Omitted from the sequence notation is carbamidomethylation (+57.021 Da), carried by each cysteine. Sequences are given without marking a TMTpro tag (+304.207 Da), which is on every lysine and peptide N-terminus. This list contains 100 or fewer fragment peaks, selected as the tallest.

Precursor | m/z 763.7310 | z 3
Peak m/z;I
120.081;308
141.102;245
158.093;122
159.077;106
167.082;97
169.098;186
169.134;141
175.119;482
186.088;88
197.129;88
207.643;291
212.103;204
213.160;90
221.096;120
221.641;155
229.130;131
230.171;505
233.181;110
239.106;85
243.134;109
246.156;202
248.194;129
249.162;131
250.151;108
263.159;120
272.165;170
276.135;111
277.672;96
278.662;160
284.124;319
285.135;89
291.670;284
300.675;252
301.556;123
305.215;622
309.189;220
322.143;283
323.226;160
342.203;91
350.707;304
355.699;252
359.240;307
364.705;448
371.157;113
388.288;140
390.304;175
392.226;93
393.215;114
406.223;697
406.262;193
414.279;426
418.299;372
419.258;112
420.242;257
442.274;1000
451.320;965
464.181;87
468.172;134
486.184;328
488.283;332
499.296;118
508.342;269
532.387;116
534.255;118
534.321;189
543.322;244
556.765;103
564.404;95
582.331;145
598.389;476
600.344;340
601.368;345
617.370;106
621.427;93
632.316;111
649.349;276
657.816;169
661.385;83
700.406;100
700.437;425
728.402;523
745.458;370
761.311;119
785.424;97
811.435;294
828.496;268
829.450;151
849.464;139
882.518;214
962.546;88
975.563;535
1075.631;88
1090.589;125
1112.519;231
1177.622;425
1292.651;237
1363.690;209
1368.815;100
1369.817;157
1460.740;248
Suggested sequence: HTGQTPADSDFQVLEIAR 99%
Modified residues: only the fixed ones | Elemental formula: C93[13C]7H158N26[15N]2O33 | Precursor mass error: -0.4 ppm | Share of listed intensity explained: 57% | Bonds covered: 17 of 17 | Taxon: Rattus norvegicus | Neutral mass: 2288.171 Da | Order not shown by the fragments: none
Fragment annotation: 120.081 is imm. F; 141.102 is int(PA-CO); 158.093 is y1-NH3; 159.077 is int(TG); 169.098 is int(PA); 175.119 is y1; 186.088 is int(GQ); 213.160 is int(VL); 221.641 is b1^2; 229.130 is y2-NH3; 243.134 is int(LE); 246.156 is y2; 263.159 is b2-H2O^2; 272.165 is b2^2; 276.135 is int(FQ); 284.124 is int(PAD); 291.670 is b3-H2O^2; 300.675 is b3^2; 305.215 is cleaved tag; 342.203 is int(VLE); 355.699 is b4-H2O^2; 359.240 is y3; 364.705 is b4^2; 371.157 is int(PADS); 406.223 is b5-H2O^2; 414.279 is a1; 442.274 is b1; 486.184 is int(PADSD); 488.283 is y4; 543.322 is b2; 582.331 is b3-H2O; 600.344 is b3; 601.368 is y5; 657.816 is b10^2; 700.406 is a4; 700.437 is y6; 728.402 is b4; 811.435 is b5-H2O; 828.496 is y7; 829.450 is b5; 975.563 is y8; 1090.589 is y9; 1177.622 is y10; 1292.651 is y11; 1363.690 is y12; 1460.740 is y13

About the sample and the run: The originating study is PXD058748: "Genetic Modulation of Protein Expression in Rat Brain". The sample was sourced from Rattus norvegicus. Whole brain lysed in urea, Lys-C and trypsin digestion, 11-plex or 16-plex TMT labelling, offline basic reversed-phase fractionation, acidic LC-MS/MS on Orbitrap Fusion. Conditions of this sample: material: whole brain. Peptides were produced with trypsin as the protease. The mass spectrometer used was Orbitrap Fusion, with HCD as the fragmentation method.